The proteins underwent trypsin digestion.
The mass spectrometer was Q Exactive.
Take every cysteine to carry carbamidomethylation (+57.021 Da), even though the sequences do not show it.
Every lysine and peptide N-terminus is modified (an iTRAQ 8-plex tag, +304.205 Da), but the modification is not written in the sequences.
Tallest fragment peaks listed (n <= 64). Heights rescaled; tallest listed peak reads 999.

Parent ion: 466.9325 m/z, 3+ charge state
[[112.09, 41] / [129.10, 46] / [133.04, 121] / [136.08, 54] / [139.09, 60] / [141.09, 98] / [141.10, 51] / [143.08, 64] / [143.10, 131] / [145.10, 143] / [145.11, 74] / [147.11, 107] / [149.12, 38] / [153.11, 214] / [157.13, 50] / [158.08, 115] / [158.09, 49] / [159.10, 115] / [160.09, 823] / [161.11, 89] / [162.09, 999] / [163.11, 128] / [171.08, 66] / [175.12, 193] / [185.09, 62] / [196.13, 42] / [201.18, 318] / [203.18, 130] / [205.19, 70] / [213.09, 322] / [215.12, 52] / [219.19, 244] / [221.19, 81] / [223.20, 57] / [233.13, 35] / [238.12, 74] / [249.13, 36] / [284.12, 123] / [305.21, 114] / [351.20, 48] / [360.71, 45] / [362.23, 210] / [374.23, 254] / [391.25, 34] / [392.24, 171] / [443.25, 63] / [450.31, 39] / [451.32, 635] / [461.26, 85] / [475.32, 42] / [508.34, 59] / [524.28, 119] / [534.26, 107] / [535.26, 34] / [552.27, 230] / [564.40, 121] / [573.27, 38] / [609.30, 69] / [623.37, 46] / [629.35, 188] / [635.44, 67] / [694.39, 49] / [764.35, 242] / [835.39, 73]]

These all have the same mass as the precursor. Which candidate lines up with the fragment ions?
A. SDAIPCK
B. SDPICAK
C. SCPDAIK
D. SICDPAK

Answer: C (SCPDAIK).

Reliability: 99%
Peaks accounted for:
immonium C(cam)	133.04
int(PDA)	284.12
tag ion	305.21
b1	392.24
y1	451.32
prec-NH3+++	461.26
a2	524.28
b2-H2O	534.26
b2	552.27
y2	564.40
y3	635.44
b4	764.35
b5	835.39